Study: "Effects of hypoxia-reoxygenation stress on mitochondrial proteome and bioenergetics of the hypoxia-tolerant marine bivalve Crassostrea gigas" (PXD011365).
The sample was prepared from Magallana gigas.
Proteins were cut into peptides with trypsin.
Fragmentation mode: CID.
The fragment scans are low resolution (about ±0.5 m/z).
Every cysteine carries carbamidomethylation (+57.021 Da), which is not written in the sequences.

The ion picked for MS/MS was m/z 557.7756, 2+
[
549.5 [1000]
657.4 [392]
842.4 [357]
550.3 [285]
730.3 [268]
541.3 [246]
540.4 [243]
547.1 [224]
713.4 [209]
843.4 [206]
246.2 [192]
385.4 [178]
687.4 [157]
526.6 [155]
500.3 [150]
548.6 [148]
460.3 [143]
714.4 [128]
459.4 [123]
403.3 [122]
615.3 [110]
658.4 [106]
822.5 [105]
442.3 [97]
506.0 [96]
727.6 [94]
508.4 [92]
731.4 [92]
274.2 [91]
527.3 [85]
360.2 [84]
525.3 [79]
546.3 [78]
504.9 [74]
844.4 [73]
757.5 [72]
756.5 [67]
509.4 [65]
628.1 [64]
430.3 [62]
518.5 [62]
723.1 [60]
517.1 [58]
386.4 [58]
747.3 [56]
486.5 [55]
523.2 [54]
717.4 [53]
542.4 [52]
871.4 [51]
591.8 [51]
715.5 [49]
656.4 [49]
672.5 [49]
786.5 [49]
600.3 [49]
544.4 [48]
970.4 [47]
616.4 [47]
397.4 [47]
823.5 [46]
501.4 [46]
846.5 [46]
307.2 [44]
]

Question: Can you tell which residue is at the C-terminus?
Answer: R = arginine.

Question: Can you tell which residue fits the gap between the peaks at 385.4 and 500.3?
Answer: For a gap of 114.9, the match is aspartate (D), with residue mass 115.0.

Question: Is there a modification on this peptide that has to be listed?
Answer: None to report.

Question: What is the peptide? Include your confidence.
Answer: RDEVDDLPR, 90%

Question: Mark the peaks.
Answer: 385.4 = y_3, 500.3 = y_4, 714.4 = y_6, 730.3 = b_6, 713.4 = b_6-NH3, 615.3 = y_5 or b_5, 548.6 = p-H2O++, 386.4 = y_3 iso1, 501.4 = y_4 iso1, 715.5 = y_6 iso1, 731.4 = b_6 iso1

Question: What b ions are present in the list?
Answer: b6.

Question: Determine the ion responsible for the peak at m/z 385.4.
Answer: The identity of the m/z 385.4 peak is y_3: the last 3 residues (LPR), charge 1+.

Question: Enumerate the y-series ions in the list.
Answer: y3, y4 and y6.

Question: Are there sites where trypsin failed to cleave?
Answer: It contains 1, located after R1.